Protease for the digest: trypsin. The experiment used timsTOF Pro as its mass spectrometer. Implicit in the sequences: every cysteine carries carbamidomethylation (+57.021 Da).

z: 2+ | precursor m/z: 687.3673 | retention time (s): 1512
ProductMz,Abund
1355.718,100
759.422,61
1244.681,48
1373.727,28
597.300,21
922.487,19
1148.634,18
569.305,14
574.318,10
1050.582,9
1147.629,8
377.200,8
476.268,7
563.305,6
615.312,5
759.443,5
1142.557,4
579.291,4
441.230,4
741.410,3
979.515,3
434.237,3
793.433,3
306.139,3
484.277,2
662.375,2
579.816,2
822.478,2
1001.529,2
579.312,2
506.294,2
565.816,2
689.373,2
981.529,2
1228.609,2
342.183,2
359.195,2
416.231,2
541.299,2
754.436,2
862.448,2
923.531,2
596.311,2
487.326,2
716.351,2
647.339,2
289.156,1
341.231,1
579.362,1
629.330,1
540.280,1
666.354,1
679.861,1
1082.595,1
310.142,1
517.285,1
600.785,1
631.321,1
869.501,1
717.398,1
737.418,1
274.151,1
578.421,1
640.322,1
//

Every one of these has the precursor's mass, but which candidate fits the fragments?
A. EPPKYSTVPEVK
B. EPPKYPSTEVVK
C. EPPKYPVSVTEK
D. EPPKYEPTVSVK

Candidate C, EPPKYPVSVTEK. Counting the matched b and y ions gives 7 for A, 8 for B, 11 for C and 7 for D.

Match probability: 0.99
Peak annotations: 759.42 (y7); 1244.68 (y11); 1373.73 (parent); 597.30 (b5-H2O); 922.49 (y8); 574.32 (y10 2+); 1050.58 (y9); 1147.63 (y10); 377.20 (y3); 476.27 (y4); 563.31 (y5); 615.31 (b5); 741.41 (y7-H2O); 979.52 (b9-H2O); 434.24 (b4-H2O); 793.43 (b7-H2O); 306.14 (b3-H2O); 484.28 (internal PVSVT); 662.38 (y6); 565.82 (y10-NH3 2+); 359.20 (y3-H2O); 517.29 (y9-NH3 2+)